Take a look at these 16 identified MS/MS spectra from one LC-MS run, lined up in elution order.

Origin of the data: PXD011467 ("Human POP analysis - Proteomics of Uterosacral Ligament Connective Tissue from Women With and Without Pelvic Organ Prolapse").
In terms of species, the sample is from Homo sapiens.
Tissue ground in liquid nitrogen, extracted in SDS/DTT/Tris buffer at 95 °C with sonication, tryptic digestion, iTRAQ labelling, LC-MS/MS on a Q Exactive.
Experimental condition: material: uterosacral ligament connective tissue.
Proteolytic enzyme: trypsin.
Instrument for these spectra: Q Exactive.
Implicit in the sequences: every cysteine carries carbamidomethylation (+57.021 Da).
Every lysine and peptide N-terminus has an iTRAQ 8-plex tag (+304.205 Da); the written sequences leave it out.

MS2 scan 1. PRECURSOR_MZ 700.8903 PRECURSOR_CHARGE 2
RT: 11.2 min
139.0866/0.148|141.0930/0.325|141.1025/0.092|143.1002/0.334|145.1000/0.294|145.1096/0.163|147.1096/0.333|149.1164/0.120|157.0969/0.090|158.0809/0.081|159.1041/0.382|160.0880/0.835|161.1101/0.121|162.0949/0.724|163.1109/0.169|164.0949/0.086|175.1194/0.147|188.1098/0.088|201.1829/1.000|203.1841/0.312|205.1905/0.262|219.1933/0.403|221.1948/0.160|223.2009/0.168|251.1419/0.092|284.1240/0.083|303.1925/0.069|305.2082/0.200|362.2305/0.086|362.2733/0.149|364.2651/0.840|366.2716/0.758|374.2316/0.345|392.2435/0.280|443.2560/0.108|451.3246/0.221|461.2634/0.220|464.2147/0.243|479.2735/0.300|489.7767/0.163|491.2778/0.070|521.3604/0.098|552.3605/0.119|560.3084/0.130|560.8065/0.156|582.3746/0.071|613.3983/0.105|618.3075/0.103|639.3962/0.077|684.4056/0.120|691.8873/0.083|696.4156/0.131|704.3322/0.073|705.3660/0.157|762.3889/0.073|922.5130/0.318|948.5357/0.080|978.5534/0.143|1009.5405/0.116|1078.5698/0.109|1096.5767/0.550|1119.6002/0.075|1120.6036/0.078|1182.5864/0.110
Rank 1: SSPEGSTK (confidence 0.90)
Bonds covered: 6 of 7
Protein match: Fibulin-2 (FBLN2, P98095)
Residues: 432-439
Annotated peaks: y1 = 451.32, y2 = 552.36, y3 = 639.40, y4 = 696.42, y6 = 922.51, y7 = 1009.54, b1 = 392.24, b2 = 479.27, b4 = 705.37, b5 = 762.39, b2-H2O = 461.26, parent-H2O²⁺ = 691.89, intact tag = 305.21

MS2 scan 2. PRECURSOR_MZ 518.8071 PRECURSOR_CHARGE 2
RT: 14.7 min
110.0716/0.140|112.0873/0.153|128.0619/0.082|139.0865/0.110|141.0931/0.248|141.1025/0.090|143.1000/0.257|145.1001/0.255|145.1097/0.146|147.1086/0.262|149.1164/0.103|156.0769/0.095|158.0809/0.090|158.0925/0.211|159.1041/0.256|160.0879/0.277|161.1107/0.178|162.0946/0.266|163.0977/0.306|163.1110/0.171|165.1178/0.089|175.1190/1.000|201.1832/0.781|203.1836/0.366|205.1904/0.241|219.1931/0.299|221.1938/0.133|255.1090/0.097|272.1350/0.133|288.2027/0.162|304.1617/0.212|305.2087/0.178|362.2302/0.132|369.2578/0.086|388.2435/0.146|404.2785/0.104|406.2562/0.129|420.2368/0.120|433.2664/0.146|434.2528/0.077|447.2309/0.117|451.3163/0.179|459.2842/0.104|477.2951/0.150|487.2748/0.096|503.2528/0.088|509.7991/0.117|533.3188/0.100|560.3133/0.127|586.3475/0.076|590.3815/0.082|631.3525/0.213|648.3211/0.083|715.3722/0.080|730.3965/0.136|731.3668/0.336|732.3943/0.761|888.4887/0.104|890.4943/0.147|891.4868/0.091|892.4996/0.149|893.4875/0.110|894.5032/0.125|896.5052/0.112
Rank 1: TALSANR (confidence 0.95)
Bonds covered: 4 of 6
Protein match: Unconventional myosin-Ic (MYO1C, O00159)
Residues: 1006-1012
Annotated peaks: y1 = 175.12, y4 = 447.23, y5 = 560.31, y6 = 631.35, b1 = 406.26, b2 = 477.30, b3 = 590.38, y1-NH3 = 158.09, y2-NH3 = 272.14, b2-H2O = 459.28, parent-H2O²⁺ = 509.80, R-NH3 immonium = 112.09

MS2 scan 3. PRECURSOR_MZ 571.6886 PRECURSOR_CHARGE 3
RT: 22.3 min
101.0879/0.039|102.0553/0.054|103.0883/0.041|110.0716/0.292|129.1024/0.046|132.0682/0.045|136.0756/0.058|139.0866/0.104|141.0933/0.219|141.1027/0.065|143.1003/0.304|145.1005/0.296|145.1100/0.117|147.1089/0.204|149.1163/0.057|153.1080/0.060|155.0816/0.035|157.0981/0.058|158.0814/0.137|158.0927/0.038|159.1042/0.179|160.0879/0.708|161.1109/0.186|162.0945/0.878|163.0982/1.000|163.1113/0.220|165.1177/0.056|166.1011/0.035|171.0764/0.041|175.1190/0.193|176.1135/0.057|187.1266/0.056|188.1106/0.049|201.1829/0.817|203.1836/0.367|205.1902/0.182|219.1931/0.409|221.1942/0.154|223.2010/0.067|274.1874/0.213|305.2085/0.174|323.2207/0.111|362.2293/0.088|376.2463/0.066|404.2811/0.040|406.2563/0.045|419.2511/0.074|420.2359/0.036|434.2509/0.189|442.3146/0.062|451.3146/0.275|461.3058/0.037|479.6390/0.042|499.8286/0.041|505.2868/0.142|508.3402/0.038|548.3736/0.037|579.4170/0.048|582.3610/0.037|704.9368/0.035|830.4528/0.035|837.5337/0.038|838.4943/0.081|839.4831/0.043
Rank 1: EAPIDKK (confidence 0.90)
Bonds covered: 5 of 6
Annotated peaks: y1 = 451.31, y2²⁺ = 442.31, y3²⁺ = 499.83, b1 = 434.25, b2 = 505.29, b5 = 830.45, a1 = 406.26, E immonium = 102.06, intact tag = 305.21

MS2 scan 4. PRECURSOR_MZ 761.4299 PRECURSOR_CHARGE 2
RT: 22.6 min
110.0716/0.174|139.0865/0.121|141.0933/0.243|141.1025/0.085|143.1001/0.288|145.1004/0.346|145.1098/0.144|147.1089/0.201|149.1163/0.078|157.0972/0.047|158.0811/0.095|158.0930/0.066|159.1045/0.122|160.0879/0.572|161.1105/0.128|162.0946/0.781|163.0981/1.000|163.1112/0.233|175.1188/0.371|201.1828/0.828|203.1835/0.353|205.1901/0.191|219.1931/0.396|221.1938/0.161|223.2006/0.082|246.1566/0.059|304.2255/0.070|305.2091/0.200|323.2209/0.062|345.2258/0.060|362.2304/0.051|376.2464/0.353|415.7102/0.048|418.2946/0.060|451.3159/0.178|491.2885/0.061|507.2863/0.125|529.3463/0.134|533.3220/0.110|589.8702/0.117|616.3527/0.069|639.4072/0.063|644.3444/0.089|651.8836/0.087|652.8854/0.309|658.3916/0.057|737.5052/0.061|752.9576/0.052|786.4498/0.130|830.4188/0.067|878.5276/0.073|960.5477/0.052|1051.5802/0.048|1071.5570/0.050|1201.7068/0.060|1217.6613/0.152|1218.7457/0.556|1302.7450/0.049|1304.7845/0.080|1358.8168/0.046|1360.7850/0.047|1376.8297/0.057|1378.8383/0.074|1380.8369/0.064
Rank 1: AMHGELQK (confidence 0.90)
Bonds covered: 5 of 7
Protein match: DNA-dependent protein kinase catalytic subunit (PRKDC, P78527)
Residues: 3068-3075
Annotated peaks: y1 = 451.32, y5 = 878.53, b1 = 376.25, b2 = 507.29, b3 = 644.34, b5 = 830.42, b5²⁺ = 415.71, b7 = 1071.56, a3 = 616.35, H immonium = 110.07, intact tag = 305.21

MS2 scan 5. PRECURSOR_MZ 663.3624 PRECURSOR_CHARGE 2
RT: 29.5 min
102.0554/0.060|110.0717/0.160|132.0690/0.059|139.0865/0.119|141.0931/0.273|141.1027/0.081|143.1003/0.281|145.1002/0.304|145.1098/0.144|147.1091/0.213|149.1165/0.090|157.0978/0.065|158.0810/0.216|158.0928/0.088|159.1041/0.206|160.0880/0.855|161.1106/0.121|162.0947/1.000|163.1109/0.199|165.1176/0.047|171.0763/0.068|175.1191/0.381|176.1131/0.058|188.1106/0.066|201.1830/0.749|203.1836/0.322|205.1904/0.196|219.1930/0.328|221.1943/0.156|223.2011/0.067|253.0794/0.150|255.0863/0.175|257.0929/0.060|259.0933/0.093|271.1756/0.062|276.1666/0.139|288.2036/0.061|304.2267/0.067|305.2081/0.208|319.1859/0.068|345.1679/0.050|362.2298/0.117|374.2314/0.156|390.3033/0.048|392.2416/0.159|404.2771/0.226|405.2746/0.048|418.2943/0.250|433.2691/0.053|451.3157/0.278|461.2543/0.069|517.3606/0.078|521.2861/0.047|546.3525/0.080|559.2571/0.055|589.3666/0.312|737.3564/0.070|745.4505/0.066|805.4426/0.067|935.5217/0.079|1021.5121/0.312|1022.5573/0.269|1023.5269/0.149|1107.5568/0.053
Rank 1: SETDTSLIR (confidence 0.90)
Bonds covered: 5 of 8
Protein match: T-complex protein 1 subunit zeta (CCT6A, P40227)
Residues: 200-208
Annotated peaks: y1 = 175.12, y2 = 288.20, y5 = 589.37, y7 = 805.44, b1 = 392.24, b2 = 521.29, b4 = 737.36, y1-NH3 = 158.09, y2-NH3 = 271.18, E immonium = 102.06

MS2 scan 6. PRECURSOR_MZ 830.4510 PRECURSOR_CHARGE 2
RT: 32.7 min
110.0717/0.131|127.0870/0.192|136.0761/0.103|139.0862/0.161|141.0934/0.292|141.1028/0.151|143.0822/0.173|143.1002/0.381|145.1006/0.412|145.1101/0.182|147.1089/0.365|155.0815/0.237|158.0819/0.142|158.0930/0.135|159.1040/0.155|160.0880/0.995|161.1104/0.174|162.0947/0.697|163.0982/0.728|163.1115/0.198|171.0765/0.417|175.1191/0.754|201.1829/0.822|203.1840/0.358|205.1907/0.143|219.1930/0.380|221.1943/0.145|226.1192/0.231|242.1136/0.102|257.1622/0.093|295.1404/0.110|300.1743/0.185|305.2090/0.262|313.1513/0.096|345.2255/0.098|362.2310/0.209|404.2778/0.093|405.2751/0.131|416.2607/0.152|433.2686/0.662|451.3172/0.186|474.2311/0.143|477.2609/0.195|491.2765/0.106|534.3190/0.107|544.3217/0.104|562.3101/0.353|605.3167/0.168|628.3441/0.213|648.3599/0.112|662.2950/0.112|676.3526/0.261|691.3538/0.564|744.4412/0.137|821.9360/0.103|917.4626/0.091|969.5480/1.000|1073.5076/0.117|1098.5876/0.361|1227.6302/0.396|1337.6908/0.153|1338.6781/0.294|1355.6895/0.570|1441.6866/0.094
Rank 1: QEEPQSLQAAVR (confidence 0.99)
Bonds covered: 8 of 11
Protein match: Protein PML (PML, P29590)
Residues: 361-372
Annotated peaks: y1 = 175.12, y3 = 345.23, y4 = 416.26, y5 = 544.32, y7 = 744.44, y9 = 969.55, y10 = 1098.59, y11 = 1227.63, b1 = 433.27, b2 = 562.31, b3 = 691.35, y1-NH3 = 158.09, y2-NH3 = 257.16, y11-H2O²⁺ = 605.32, a1 = 405.28, a2 = 534.32, parent-NH3²⁺ = 821.94, int. PQS-H2O = 295.14, int. PQS = 313.15

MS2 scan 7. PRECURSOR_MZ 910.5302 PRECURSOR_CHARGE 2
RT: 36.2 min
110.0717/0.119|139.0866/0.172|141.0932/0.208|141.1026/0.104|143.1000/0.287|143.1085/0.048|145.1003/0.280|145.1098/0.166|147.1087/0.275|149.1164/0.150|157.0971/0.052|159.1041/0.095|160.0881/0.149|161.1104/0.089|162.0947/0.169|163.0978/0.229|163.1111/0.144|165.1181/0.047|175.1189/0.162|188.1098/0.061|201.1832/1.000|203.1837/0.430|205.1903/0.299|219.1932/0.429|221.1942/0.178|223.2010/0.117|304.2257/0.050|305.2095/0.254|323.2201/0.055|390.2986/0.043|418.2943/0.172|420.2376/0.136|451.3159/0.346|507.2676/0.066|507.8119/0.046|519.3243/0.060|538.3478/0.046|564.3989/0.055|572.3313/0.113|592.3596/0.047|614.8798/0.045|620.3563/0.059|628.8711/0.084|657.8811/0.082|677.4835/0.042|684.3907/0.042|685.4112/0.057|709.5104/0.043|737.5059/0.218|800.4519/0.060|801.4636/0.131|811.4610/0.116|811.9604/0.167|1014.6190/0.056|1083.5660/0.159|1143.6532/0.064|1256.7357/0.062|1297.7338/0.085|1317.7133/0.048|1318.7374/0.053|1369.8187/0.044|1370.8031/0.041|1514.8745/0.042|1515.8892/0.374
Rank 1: KGYTQQLAFR (confidence 0.90)
Bonds covered: 3 of 9
Annotated peaks: y1 = 175.12, y9 = 1083.57, b1 = 737.51, b6²⁺ = 657.88, b6-NH3 = 1297.73, a1 = 709.51

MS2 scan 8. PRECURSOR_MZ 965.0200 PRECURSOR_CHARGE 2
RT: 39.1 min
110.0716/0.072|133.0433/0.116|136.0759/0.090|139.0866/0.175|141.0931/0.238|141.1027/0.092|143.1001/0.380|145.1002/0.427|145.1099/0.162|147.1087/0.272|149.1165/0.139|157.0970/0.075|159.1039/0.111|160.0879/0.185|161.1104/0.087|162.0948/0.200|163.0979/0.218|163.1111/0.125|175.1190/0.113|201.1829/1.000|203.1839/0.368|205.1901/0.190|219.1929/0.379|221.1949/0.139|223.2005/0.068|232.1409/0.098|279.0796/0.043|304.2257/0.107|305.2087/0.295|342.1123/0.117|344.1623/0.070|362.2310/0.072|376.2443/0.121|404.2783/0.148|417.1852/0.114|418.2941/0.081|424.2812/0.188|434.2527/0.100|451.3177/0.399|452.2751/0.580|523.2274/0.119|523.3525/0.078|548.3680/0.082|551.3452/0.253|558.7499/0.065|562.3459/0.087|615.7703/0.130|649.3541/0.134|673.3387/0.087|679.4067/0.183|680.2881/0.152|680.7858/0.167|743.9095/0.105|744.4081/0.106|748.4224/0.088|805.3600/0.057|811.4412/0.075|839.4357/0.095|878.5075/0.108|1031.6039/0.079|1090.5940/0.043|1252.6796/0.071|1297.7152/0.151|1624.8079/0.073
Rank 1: FVQCPDGELQK (confidence 0.99)
Bonds covered: 6 of 10
Protein match: RuvB-like 2 (RUVBL2, Q9Y230)
Residues: 224-234
Annotated peaks: y1 = 451.32, y5 = 878.51, y7 = 1090.59, b1 = 452.28, b2 = 551.35, b3 = 679.41, b4 = 839.44, y2-NH3 = 562.35, a1 = 424.28, a2 = 523.35, a4 = 811.44, C(cam) immonium = 133.04, intact tag = 305.21

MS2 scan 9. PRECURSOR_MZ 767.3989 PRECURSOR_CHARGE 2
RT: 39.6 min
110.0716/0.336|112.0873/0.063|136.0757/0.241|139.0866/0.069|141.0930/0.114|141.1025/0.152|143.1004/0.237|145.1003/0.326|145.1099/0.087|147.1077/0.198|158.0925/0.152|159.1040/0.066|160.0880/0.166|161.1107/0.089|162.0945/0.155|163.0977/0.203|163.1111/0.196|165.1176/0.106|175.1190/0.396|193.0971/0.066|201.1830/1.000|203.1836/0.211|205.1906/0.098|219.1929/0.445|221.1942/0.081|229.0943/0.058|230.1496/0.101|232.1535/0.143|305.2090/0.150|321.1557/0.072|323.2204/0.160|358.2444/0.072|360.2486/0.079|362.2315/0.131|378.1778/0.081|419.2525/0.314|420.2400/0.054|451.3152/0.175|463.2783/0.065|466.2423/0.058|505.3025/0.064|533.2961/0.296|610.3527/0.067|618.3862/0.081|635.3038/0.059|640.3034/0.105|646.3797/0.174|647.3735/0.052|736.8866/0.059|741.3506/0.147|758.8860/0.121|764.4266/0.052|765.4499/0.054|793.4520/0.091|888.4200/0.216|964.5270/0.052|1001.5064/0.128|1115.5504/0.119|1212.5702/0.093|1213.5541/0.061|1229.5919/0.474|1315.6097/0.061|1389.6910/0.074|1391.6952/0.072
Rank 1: NNLFTSSAGYR (confidence 0.99)
Bonds covered: 7 of 10
Protein match: Collagen alpha-3(VI) chain (COL6A3, P12111)
Residues: 534-544
Annotated peaks: y1 = 175.12, y4 = 466.24, y6 = 640.30, y7 = 741.35, y8 = 888.42, y9 = 1001.51, y10 = 1115.55, b1 = 419.25, b2 = 533.30, b3 = 646.38, b4 = 793.45, y1-NH3 = 158.09, y2-NH3 = 321.16, y3-NH3 = 378.18, a2 = 505.30, a3 = 618.39, a4 = 765.45, parent-NH3²⁺ = 758.89, R-NH3 immonium = 112.09, Y immonium = 136.08

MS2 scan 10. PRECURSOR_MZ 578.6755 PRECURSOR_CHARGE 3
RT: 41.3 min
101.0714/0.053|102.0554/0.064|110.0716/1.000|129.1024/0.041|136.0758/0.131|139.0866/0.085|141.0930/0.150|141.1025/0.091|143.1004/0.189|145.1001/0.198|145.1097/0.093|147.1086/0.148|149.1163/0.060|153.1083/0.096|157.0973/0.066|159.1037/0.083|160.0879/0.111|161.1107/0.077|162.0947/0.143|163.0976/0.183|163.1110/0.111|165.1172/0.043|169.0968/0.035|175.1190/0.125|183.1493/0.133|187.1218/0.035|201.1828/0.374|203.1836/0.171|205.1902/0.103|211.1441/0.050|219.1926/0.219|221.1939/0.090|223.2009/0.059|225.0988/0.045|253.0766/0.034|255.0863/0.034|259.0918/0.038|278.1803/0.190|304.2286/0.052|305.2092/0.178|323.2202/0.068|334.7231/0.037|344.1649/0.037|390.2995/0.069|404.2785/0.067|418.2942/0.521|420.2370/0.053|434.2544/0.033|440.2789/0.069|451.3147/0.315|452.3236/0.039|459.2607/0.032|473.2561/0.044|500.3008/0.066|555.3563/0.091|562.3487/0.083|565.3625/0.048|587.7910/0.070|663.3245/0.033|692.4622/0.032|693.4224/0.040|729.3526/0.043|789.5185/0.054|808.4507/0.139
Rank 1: IFQDHPLQK (confidence 0.99)
Bonds covered: 7 of 8
Protein match: Band 3 anion transport protein (SLC4A1, P02730)
Residues: 543-551
Annotated peaks: y1 = 451.31, y3 = 692.46, y4 = 789.52, b1 = 418.29, b2 = 565.36, b3 = 693.42, b4 = 808.45, b5²⁺ = 473.26, y2-NH3 = 562.35, a1 = 390.30, Q immonium = 101.07, H immonium = 110.07, intact tag = 305.21

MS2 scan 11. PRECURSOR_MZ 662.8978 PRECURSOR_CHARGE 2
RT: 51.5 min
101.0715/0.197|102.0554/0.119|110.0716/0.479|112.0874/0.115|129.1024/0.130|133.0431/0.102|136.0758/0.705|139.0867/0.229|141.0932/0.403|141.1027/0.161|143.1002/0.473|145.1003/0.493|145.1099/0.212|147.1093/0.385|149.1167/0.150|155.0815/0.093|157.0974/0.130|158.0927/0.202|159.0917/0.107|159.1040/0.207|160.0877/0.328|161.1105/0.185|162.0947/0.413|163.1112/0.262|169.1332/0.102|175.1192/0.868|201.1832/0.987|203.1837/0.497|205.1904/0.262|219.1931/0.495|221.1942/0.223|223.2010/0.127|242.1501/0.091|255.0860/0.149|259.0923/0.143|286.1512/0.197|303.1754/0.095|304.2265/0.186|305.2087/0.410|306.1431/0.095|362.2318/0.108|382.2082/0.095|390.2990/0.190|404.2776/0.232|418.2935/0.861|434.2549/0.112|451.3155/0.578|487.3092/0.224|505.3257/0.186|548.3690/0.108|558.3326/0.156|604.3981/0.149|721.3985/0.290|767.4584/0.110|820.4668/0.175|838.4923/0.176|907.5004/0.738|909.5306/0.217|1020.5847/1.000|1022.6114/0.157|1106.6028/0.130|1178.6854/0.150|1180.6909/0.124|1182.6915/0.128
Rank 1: LSVYAALQR (confidence 0.99)
Bonds covered: 8 of 8
Protein match: Plectin (PLEC, Q15149)
Residues: 2847-2855
Annotated peaks: y1 = 175.12, y2 = 303.18, y5 = 558.33, y6 = 721.40, y7 = 820.47, y8 = 907.50, b1 = 418.29, b2 = 505.33, b3 = 604.40, b4 = 767.46, b5 = 838.49, b6 = 909.53, b7 = 1022.61, y1-NH3 = 158.09, y2-NH3 = 286.15, b2-H2O = 487.31, a1 = 390.30, int. YAA = 306.14, Q immonium = 101.07, R-NH3 immonium = 112.09, Y immonium = 136.08, intact tag = 305.21

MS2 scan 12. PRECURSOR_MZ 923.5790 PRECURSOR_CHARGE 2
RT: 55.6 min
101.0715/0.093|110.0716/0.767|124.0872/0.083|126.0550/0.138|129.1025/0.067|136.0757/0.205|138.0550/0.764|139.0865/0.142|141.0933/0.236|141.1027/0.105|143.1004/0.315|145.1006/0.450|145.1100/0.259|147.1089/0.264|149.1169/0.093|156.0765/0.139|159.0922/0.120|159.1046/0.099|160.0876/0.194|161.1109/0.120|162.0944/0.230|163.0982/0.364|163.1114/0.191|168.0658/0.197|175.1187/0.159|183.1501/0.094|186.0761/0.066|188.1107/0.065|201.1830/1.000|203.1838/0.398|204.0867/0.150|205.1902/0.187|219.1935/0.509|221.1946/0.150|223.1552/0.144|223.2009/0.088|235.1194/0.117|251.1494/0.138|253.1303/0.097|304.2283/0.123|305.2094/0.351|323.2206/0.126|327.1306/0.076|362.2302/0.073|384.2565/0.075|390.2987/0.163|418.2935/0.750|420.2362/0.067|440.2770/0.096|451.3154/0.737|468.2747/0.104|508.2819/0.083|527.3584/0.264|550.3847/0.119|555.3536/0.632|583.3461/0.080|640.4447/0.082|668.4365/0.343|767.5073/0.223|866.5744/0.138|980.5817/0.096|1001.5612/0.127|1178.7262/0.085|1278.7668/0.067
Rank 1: LHIVVSETLVK (confidence 0.99)
Bonds covered: 7 of 10
Protein match: Collagen alpha-1(XIV) chain (COL14A1, Q05707)
Residues: 1360-1370
Annotated peaks: y1 = 451.32, y2 = 550.38, y6 = 980.58, y8 = 1178.73, b1 = 418.29, b2 = 555.35, b3 = 668.44, b4 = 767.51, b5 = 866.57, b8-H2O²⁺ = 583.35, b9-H2O = 1278.77, a1 = 390.30, a2 = 527.36, a3 = 640.44, H immonium = 110.07, intact tag = 305.21

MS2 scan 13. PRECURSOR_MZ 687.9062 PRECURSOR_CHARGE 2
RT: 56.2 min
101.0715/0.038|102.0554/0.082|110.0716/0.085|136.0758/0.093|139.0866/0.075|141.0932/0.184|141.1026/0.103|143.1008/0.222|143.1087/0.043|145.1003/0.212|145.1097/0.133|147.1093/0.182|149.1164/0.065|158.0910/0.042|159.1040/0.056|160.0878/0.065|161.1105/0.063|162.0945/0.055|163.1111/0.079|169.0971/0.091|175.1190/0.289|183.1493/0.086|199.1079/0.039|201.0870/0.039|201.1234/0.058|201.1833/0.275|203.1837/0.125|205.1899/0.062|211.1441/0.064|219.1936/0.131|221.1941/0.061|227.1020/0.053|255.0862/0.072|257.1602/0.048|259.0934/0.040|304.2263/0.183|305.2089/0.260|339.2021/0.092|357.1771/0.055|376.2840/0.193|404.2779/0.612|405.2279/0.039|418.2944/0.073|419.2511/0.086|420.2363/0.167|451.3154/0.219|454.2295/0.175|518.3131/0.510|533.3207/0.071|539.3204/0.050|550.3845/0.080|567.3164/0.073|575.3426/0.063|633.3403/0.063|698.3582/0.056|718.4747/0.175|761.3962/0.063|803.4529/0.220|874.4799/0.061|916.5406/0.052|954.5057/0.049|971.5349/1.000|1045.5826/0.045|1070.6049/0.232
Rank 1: VPLQDLMVR (confidence 0.99)
Bonds covered: 7 of 8
Protein match: Aspartyl aminopeptidase (DNPEP, Q9ULA0)
Residues: 410-418
Annotated peaks: y1 = 175.12, y3 = 405.23, y4 = 518.31, y5 = 633.34, y6 = 761.40, y7 = 874.48, y8 = 971.53, b1 = 404.28, y1-NH3 = 158.09, y2-NH3 = 257.16, y8-NH3 = 954.51, a1 = 376.28, int. PLQ = 339.20, int. LQD = 357.18, int. PLQD = 454.23, int. PLQDL = 567.32, int. PLQDLM = 698.36, Q immonium = 101.07

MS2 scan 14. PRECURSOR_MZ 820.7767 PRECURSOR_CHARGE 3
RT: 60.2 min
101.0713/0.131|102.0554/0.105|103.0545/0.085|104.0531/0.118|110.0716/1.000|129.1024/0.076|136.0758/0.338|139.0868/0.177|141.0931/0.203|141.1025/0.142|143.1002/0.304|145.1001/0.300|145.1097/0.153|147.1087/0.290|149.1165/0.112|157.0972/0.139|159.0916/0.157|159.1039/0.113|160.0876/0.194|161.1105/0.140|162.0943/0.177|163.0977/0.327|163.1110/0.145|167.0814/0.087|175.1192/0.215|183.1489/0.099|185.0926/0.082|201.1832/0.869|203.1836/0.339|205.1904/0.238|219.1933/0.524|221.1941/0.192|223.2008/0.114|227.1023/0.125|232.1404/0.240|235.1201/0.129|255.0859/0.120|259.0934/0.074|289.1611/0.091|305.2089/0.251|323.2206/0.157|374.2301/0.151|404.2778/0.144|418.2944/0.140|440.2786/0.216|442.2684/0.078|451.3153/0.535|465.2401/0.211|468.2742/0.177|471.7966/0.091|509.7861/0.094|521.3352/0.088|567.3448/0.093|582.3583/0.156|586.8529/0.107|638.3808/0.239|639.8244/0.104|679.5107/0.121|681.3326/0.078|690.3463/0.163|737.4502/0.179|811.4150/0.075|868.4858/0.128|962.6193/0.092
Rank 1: TIRPMDMETIEASVMK (confidence 0.90)
Bonds covered: 6 of 15
Protein match: Pyruvate dehydrogenase E1 component subunit beta, mitochondrial (PDHB, P11177)
Residues: 270-285
Annotated peaks: y1 = 451.32, y2 = 582.36, b6²⁺ = 509.79, b8²⁺ = 639.82, b9²⁺ = 690.35, b11²⁺ = 811.42, E immonium = 102.06, M immonium = 104.05, intact tag = 305.21

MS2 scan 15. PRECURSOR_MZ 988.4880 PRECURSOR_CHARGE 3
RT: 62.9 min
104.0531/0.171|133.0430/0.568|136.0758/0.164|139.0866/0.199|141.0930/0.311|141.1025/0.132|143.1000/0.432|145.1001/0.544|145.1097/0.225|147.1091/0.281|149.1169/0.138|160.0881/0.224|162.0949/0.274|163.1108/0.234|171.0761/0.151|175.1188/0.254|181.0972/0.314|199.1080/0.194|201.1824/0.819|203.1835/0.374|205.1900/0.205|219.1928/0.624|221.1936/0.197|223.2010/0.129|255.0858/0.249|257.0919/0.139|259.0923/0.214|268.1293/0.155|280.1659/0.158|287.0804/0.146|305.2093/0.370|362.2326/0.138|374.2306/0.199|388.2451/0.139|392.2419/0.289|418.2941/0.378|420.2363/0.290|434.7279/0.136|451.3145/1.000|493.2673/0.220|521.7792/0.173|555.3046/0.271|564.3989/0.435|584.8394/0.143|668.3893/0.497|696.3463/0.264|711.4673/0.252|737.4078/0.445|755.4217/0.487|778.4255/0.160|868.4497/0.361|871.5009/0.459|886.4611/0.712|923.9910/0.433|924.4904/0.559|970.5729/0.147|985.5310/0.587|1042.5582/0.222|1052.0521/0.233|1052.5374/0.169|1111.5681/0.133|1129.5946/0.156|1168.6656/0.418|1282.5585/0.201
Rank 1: SYLSMVGSCCTSASPTVCFLK (confidence 0.99)
Bonds covered: 14 of 20
Protein match: Vitamin D-binding protein (GC, P02774)
Residues: 181-201
Annotated peaks: y1 = 451.31, y2 = 564.40, y3 = 711.47, y4 = 871.50, y5 = 970.57, y7 = 1168.67, y7²⁺ = 584.84, b1 = 392.24, b2 = 555.30, b3 = 668.39, b4 = 755.42, b5 = 886.46, b6 = 985.53, b7 = 1042.56, b8 = 1129.59, b4-H2O = 737.41, b5-H2O = 868.45, b8-H2O = 1111.57, M immonium = 104.05, C(cam) immonium = 133.04, Y immonium = 136.08, intact tag = 305.21

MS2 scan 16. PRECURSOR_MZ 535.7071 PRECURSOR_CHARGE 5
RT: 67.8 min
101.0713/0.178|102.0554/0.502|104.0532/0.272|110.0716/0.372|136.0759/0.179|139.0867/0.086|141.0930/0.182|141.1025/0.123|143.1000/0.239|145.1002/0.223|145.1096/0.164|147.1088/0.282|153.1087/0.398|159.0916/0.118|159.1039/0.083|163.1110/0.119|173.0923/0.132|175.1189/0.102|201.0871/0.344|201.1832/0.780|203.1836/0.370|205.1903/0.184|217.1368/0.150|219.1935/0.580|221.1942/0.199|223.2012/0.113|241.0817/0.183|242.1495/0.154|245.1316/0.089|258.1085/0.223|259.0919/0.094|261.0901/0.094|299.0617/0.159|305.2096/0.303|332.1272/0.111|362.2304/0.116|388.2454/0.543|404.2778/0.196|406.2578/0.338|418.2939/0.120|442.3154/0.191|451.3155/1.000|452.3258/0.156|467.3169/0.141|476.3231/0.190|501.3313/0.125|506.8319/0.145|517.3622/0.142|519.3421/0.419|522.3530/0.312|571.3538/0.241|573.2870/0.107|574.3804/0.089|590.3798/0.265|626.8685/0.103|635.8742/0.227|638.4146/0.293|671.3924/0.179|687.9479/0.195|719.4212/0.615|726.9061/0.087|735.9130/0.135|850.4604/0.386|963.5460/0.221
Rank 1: TLAEMLLQEAEEEKK (confidence 0.99)
Bonds covered: 13 of 14
Protein match: Olfactomedin-like protein 1 (OLFML1, Q6UWY5)
Residues: 118-132
Annotated peaks: y1 = 451.32, y2²⁺ = 442.32, y3²⁺ = 506.83, y4²⁺ = 571.35, y5²⁺ = 635.87, y6²⁺ = 671.39, y7²⁺ = 735.91, b1 = 406.26, b2 = 519.34, b3 = 590.38, b4 = 719.42, b5 = 850.46, b6 = 963.55, y5-H2O²⁺ = 626.87, y7-H2O²⁺ = 726.91, b2-H2O = 501.33, int. AEM = 332.13, Q immonium = 101.07, E immonium = 102.06, M immonium = 104.05, intact tag = 305.21